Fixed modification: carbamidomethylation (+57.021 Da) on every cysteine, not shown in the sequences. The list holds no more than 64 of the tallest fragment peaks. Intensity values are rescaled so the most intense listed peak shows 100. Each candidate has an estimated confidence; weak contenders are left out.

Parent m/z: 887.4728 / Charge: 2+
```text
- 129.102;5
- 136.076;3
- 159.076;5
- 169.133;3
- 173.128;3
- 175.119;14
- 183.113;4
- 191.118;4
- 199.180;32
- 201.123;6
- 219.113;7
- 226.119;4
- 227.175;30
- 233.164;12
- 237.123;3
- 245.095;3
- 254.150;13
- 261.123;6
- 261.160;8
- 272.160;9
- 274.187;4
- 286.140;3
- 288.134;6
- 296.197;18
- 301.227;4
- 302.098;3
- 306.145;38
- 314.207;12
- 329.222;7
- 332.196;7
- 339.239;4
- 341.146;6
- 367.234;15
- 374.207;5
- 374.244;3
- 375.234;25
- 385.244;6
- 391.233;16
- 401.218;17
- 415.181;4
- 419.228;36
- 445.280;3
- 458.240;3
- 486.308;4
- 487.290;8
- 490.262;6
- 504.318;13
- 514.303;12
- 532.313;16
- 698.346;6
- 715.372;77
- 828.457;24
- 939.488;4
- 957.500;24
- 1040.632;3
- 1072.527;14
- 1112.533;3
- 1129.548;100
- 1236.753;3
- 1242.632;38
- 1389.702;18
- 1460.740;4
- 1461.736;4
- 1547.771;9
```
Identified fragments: 1129.548 -> y(10); 715.372 -> y(6); 1242.632 -> y(11); 306.145 -> int. SAF; 419.228 -> int. LSAF; 199.180 -> a(2); 227.175 -> b(2); 375.234 -> y(3); 828.457 -> y(7); 957.500 -> y(8); 296.197 -> b(3)-H2O; 1389.702 -> y(12); 532.313 -> b(5); 367.234 -> b(4)-H2O; 175.119 -> y(1); 1072.527 -> y(9); 504.318 -> a(5); 254.150 -> int. LSA-H2O; 314.207 -> b(3); 514.303 -> b(5)-H2O; 233.164 -> int. FI-CO; 1547.771 -> y(14); 272.160 -> int. LSA; 261.160 -> int. FI; 219.113 -> int. AF; 332.196 -> int. AFI; 385.244 -> b(4); 201.123 -> int. LS; 288.134 -> int. SAF-H2O; 341.146 -> int. PQD; 698.346 -> y(6)-NH3; 490.262 -> y(4); 159.076 -> int. SA; 1461.736 -> y(13) M+1; 274.187 -> y(2); 939.488 -> y(8)-H2O; 415.181 -> int. IGDE; 183.113 -> int. LS-H2O; 1460.740 -> y(13); 226.119 -> int. PQ; 191.118 -> int. AF-CO; 173.128 -> int. LS-CO; 302.098 -> int. GDE; 286.140 -> int. IGD
Proposed peptide: ILSAFIGDELPQDTVR 99%
Modified residues: none
Elemental formula: C79H128N20O26
Share of listed intensity explained: 87%
Cleavages seen: 13 of 15
From protein: Threonine synthase (thrC, B6EKY6)
Protein positions: 56-71
Taxon: Aliivibrio salmonicida

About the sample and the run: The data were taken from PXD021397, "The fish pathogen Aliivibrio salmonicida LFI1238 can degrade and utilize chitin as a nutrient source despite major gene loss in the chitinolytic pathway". The material is from Aliivibrio salmonicida LFI1238. Sample conditions: strain: LFI1238; medium: minimal medium with 1% beta-chitin as sole carbon source; time: mid-exponential phase. Protease for the digest: trypsin. Acquisition details: instrument Q Exactive, fragmentation HCD.